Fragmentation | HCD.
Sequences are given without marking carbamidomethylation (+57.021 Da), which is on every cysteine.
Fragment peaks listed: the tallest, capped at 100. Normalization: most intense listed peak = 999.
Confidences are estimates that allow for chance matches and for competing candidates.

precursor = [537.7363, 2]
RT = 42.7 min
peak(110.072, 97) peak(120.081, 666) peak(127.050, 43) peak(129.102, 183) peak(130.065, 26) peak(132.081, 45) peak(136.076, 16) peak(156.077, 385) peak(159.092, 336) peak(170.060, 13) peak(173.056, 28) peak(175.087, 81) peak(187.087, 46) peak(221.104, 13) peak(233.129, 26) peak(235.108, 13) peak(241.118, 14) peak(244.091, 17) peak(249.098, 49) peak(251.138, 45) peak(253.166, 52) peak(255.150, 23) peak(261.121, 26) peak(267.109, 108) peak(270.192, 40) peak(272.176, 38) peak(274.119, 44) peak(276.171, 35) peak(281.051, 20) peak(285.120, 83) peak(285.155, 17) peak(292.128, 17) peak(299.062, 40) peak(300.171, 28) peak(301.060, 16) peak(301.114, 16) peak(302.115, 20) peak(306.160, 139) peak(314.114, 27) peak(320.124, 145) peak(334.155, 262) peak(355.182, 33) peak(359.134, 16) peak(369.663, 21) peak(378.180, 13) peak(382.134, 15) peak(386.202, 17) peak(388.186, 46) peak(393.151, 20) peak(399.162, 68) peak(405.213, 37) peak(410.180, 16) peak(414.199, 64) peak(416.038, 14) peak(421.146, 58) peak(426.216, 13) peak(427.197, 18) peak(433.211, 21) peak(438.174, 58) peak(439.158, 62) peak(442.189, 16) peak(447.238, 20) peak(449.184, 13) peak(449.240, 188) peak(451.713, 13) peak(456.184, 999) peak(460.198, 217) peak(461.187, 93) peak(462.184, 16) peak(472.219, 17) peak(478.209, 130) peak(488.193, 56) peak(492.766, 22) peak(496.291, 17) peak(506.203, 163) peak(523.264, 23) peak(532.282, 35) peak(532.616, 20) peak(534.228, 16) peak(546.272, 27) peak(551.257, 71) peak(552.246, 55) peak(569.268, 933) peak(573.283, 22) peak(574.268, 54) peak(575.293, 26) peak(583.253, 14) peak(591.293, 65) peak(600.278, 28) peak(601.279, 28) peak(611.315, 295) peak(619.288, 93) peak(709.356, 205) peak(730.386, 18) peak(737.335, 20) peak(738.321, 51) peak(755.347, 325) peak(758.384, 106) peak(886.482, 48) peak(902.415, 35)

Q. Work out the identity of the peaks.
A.
y1 +H	156.077
y2 +E	285.120
y3 +N	399.162
y4 +G	456.184
y5 +L	569.268
y6 +W	755.347
y6²⁺	378.180
y7 +F	902.415
y7²⁺	451.713
b2 +GD	173.056
b3 +F	320.124
b4 +W	506.203
b5 +L	619.288
y2-H2O	267.109
y3-NH3	382.134
y4-H2O	438.174
y4-NH3	439.158
y5-H2O	551.257
y5-NH3	552.246
y6-H2O	737.335
y6-NH3	738.321
y6-NH3²⁺	369.663
b3-H2O	302.115
b4-H2O	488.193
b5-H2O	601.279
a3	292.128
a4	478.209
a5	591.293
internal NE	244.091
internal WL-CO	272.176
internal LGN	285.155
internal WL	300.171
internal GNE	301.114
internal FW-CO	306.160
internal FW	334.155
internal LGNE	414.199
internal FWL	447.238
internal DFW	449.184
H immonium	110.072
F immonium	120.081
W immonium	159.092

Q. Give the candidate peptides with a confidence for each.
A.
* GDFWLGNEH: 0.99